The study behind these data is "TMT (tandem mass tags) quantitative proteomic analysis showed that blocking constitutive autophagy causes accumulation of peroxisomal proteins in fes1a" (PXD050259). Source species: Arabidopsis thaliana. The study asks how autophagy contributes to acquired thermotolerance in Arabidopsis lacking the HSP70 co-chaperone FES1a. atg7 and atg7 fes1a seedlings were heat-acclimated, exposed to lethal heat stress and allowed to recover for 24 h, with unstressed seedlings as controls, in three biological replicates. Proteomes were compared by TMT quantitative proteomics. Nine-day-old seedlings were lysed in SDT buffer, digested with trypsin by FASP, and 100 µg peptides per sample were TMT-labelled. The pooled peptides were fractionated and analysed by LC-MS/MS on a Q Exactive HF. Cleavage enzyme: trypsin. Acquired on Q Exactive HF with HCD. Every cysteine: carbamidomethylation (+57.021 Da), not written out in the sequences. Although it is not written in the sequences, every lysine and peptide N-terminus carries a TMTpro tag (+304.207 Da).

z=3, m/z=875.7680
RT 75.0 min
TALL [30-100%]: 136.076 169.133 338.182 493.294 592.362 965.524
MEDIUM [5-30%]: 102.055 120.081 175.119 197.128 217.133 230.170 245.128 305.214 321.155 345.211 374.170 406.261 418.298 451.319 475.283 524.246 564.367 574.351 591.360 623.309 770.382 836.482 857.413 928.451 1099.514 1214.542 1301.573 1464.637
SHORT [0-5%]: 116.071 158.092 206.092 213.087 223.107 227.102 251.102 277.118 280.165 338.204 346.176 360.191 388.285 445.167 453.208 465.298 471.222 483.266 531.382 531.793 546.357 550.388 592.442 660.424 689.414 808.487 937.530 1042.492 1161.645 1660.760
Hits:
1. TSVPFEPVYSDGNASFVADYR (prob. 99%)
Mods: only the fixed ones
Mass error: +3.9 ppm
Matched intensity: 89%
Bonds covered: 19 of 20
Measured neutral mass: 2624.282 Da
Matched peaks:
  102.055 imm E
  120.081 imm F
  136.076 imm Y
  158.092 y1-NH3
  169.133 int. VP-CO
  175.119 y1
  197.128 int. VP
  217.133 int. PF-CO
  223.107 int. YS-CO
  227.102 int. EP
  245.128 int. PF
  251.102 int. YS
  277.118 int. FE
  305.214 cleaved tag
  321.155 y2-NH3
  338.182 y2
  360.191 int. PVY
  374.170 int. PFE
  406.261 b1
  453.208 y3
  465.298 a2
  471.222 int. PFEP
  475.283 b2-H2O
  493.294 b2
  524.246 y4
  564.367 a3
  574.351 b3-H2O
  592.362 b3
  623.309 y5
  689.414 b4
  770.382 y6
  808.487 a5
  836.482 b5
  857.413 y7
  928.451 y8
  937.530 a6
  965.524 b6
  1042.492 y9
  1099.514 y10
  1161.645 b8
  1214.542 y11
  1301.573 y12
  1464.637 y13
  1660.760 y15